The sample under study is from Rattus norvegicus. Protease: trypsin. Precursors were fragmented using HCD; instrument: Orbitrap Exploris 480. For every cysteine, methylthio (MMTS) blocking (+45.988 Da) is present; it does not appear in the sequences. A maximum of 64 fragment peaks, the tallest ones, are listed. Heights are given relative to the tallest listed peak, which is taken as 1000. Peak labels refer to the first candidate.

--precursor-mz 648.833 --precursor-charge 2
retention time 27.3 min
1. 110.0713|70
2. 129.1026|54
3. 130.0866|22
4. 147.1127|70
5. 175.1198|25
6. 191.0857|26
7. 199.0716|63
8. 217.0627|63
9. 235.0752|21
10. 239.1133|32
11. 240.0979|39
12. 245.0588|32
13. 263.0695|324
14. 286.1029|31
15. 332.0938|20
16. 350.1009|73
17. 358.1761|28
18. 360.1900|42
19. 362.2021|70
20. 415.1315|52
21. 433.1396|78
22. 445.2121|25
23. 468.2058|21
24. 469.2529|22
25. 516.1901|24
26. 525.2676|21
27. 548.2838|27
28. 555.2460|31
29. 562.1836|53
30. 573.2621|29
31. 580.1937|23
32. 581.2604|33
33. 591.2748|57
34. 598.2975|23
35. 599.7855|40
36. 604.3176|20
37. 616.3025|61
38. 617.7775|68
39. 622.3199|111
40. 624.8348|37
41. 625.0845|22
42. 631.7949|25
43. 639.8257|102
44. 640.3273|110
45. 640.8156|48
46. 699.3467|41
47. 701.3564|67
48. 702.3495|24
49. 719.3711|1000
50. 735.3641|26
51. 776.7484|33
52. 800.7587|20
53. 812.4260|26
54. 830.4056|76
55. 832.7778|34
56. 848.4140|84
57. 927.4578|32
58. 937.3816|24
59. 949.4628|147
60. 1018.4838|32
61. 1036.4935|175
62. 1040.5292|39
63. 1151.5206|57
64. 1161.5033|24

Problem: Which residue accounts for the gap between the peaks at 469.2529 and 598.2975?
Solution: The interval measures 129.0446 and matches glutamate (E), residue mass 129.0426.

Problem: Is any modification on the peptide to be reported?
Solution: No.

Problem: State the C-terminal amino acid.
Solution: Lysine, symbol K.

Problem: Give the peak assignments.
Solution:
mz,ion
147.1127,y(1) +K
469.2529,y(4) +HQG
598.2975,y(5) +E
699.3467,y(6) +T
812.4260,y(7) +L
927.4578,y(8) +D
1040.5292,y(9) +L
129.1026,y(1)-H2O
130.0866,y(1)-NH3
581.2604,y(5)-NH3
239.1133,b(2)-H2O
240.0979,b(2)-NH3
468.2058,b(4)-NH3
639.8257,parent-H2O^2
640.3273,parent-NH3^2
110.0713,immonium H

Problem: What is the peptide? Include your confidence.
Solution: QQLDLTEHQGK [99%]
Likely co-fragmented peptide: M[+15.9949]DSTEPPYSQK, 2+, precursor 649.78. Ions: b(2) 263.0695, b(3) 350.1009, y(3) 362.2021, y(4) 525.2676, b(5) 580.1937, y(5) 622.3199, y(6) 719.3711, y(7) 848.4140, y(8) 949.4628, y(9) 1036.4935, y(10) 1151.5206